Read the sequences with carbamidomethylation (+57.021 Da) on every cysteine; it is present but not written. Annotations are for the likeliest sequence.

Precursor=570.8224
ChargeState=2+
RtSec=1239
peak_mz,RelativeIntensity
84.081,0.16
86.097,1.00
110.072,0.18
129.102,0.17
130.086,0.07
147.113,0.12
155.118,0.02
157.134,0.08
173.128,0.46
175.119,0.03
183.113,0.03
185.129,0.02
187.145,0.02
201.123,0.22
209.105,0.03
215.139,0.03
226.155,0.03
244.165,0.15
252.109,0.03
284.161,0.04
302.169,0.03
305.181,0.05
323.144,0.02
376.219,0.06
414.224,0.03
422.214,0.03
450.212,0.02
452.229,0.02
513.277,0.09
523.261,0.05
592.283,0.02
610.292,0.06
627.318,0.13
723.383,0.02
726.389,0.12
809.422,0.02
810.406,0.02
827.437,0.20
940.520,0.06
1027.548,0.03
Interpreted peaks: 147.113 y1 +K, 305.181 y3 +SA, 376.219 y4 +A, 513.277 y5 +H, 627.318 y6 +N, 726.389 y7 +V, 827.437 y8 +T, 414.224 y8^2, 940.520 y9 +I, 1027.548 y10 +S, 201.123 b2 +IS, 129.102 y1-18, 130.086 y1-17, 610.292 y6-17, 809.422 y8-18, 810.406 y8-17, 183.113 b2-18, 173.128 a2, 187.145 internal IT-28, 209.105 internal HA, 215.139 internal IT, 252.109 internal NH, 284.161 internal SIT-18, 302.169 internal SIT, 323.144 internal NHA, 422.214 internal VNHA, 84.081 imm K-17, 86.097 imm L/I, 110.072 imm H
Rank 1: ISITVNHASAK
Conf.: 99%
Not ruled out: n/a
Modifications: none | Formula: C49H85N15O16 | Theoretical neutral mass: 1139.6299 Da | Explained intensity: 88% | Residues the ladder does not order: S9-A10

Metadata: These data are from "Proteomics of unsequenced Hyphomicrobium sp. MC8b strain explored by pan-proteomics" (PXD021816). The sample derives from Hyphomicrobium sp. MC8b. The sample: strain: MC8b; material: cells; medium: mineral minimal medium; time: exponential phase; genome: PRJEB40967. Enzyme used for proteolysis: trypsin. The spectra were recorded on Q Exactive HF.